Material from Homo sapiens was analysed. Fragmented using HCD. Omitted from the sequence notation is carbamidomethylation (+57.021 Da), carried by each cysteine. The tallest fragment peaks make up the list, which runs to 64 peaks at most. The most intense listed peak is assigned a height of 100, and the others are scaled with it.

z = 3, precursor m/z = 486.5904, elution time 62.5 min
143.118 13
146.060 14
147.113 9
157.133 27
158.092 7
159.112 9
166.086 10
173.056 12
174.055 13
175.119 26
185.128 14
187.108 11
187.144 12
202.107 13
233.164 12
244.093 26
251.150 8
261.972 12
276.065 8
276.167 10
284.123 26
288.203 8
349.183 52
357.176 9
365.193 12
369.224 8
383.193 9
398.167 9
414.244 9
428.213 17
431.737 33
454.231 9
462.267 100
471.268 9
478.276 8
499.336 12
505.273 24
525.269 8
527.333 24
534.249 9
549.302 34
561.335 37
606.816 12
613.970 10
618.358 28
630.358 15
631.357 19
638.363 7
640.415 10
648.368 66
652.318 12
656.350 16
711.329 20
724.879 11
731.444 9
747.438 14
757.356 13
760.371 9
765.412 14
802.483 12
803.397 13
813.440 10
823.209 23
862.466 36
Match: AIENPADVSVISSR
Confidence: very high, 99%
PTMs: none
Monoisotopic mass: 1456.7522 Da
Matched intensity: 52%
Cleavages seen: 10 of 13
Observed mass: 1456.749 Da
Order not shown by the fragments: A1-I2, E3-N4
Fragment assignments:
143.118 13 ?
146.060 14 ?
147.113 9 ?
157.133 27 a2
158.092 7 y1-NH3
159.112 9 int. VS-CO
166.086 10 ?
173.056 12 ?
174.055 13 ?
175.119 26 y1
185.128 14 b2
187.108 11 int. VS
187.144 12 ?
202.107 13 ?
233.164 12 ?
244.093 26 int. EN
251.150 8 ?
261.972 12 ?
276.065 8 ?
276.167 10 ?
284.123 26 int. PAD
288.203 8 ?
349.183 52 y3
357.176 9 int. IEN
365.193 12 ?
369.224 8 ?
383.193 9 int. PADV
398.167 9 int. NPAD
414.244 9 ?
428.213 17 b4
431.737 33 y8(2+)
454.231 9 int. IENP
462.267 100 y4
471.268 9 ?
478.276 8 ?
499.336 12 ?
505.273 24 ?
525.269 8 b5
527.333 24 ?
534.249 9 ?
549.302 34 ?
561.335 37 y5
606.816 12 ?
613.970 10 ?
618.358 28 ?
630.358 15 y6-H2O
631.357 19 ?
638.363 7 ?
640.415 10 ?
648.368 66 y6
652.318 12 ?
656.350 16 ?
711.329 20 b7
724.879 11 ?
731.444 9 ?
747.438 14 y7
757.356 13 ?
760.371 9 ?
765.412 14 ?
802.483 12 ?
803.397 13 ?
813.440 10 ?
823.209 23 ?
862.466 36 y8